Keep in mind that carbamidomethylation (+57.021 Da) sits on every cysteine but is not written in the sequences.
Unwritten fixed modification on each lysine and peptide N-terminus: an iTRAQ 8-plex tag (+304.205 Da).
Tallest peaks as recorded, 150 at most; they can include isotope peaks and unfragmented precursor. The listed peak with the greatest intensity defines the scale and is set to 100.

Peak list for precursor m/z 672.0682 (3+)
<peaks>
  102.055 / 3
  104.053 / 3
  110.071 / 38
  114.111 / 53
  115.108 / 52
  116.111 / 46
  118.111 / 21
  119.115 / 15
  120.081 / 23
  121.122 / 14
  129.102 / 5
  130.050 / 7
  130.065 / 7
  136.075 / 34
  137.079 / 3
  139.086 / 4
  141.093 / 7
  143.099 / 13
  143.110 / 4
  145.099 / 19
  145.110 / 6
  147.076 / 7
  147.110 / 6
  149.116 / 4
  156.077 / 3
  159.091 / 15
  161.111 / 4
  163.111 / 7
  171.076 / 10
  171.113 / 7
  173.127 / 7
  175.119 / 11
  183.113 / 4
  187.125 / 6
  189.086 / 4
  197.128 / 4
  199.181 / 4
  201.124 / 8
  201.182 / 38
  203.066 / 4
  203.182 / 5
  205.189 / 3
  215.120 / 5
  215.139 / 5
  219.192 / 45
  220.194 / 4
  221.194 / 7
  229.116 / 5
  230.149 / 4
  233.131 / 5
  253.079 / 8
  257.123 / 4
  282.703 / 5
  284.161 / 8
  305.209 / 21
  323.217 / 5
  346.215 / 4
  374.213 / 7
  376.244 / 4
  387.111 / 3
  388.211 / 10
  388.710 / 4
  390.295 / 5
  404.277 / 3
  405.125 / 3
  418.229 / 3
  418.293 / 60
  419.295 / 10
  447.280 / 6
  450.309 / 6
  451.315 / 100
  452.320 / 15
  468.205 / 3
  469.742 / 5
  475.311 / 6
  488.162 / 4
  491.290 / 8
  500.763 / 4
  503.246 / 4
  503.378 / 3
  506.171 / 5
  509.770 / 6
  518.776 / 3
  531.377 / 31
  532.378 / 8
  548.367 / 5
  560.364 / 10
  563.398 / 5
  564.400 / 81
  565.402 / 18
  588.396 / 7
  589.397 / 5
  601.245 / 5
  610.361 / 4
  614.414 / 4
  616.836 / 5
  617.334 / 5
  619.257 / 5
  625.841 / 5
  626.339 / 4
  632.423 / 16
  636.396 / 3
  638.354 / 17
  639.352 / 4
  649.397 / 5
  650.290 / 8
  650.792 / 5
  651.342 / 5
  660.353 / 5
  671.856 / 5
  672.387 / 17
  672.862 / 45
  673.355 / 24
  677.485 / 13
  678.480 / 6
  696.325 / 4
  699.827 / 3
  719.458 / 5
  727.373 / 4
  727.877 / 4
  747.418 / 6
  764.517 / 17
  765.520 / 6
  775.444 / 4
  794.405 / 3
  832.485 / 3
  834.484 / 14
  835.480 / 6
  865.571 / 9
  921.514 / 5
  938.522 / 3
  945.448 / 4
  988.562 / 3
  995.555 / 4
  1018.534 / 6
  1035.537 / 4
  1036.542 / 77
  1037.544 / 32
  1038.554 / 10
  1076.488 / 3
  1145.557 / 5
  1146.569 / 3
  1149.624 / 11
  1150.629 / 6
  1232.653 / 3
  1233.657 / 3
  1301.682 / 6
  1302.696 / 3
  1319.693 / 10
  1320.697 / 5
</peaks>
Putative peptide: ILTSDSDLTSLIK [99%]
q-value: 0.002; Source protein: NIPSNAP domain-containing protein (C7M84_005100, A0A3R7MA76); Residues: 134-146; Organism: Penaeus vannamei; Neutral mass: 2013.183 Da; Order not fixed by the main ion series: none
Marked peaks: 114.11 tag reporter, 115.11 tag reporter, 116.11 tag reporter, 118.11 tag reporter, 119.12 tag reporter, 121.12 tag reporter, 171.08 internal TS-H2O, 173.13 internal SL-CO, 183.11 internal SL-H2O, 189.09 internal TS, 197.13 internal LT-H2O, 201.12 internal SL, 203.07 internal SD, 215.14 internal LT, 229.12 internal DL, 282.70 y2^2+, 305.21 whole tag, 390.30 a1, 405.13 internal SDSD, 418.29 b1, 419.30 b1 13C, 451.32 y1, 452.32 y1 13C, 503.38 a2, 531.38 b2, 532.38 b2 13C, 564.40 y2, 565.40 y2 13C, 614.41 b3-H2O, 632.42 b3, 677.49 y3, 719.46 b4, 764.52 y4, 765.52 y4 13C, 834.48 b5, 865.57 y5, 921.51 b6, 1018.53 b7-H2O, 1036.54 b7, 1037.54 b7 13C, 1038.55 b7 13C2, 1149.62 b8, 1150.63 b8 13C, 1232.65 b9-H2O, 1233.66 b9-H2O 13C, 1319.69 b10-H2O, 1320.70 b10-H2O 13C

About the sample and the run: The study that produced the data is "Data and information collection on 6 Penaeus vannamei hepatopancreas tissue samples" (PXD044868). The sample derives from Penaeus vannamei. Enzyme: trypsin. The spectra were recorded on Q Exactive HF.